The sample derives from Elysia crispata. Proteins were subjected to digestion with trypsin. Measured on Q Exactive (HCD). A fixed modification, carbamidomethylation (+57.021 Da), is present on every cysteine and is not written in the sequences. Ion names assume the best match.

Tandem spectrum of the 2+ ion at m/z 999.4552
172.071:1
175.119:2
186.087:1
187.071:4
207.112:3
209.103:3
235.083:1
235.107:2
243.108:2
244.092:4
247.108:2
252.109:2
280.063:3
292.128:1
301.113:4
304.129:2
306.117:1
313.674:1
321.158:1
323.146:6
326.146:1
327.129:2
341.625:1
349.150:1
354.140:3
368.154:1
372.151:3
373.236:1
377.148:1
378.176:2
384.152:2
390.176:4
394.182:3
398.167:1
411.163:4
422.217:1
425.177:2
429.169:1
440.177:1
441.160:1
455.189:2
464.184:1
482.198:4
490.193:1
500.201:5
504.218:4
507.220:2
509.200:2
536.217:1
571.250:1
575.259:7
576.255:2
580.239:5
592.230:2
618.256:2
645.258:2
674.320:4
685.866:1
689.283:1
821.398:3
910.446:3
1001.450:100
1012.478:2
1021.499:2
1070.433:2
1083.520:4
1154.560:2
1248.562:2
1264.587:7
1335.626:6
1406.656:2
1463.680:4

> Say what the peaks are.
172.071 [internal-GGG], 186.087 [internal-AGG], 207.112 [a(2)], 235.107 [b(2)], 243.108 [internal-AGGG], 244.092 [internal-GGE], 292.128 [b(3)], 301.113 [internal-GGGE], 323.146 [internal-ANH], 349.150 [b(4)], 390.176 [y(3)], 394.182 [internal-ANHA], 504.218 [y(4)], 575.259 [y(5)], 592.230 [b(7)], 645.258 [b(8)-H2O], 674.320 [y(6)], 821.398 [y(7)], 1021.499 [y(9)], 1264.587 [y(12)], 1335.626 [y(13)], 1406.656 [y(14)], 1463.680 [y(15)]

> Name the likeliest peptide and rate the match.
YAGGGEGAAGGESLFVANHAY [confident]

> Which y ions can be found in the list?
y3, y4, y5, y6, y7, y9, y12, y13, y14 and y15.

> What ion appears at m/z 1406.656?
The ion y(14) accounts for m/z 1406.656: the last 14 residues (AAGGESLFVANHAY), charge 1+.

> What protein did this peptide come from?
Fructose-bisphosphate aldolase (RRG08_045548, A0AAE1AD25), residues 382 to 402.

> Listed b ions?
b2, b3, b4 and b7.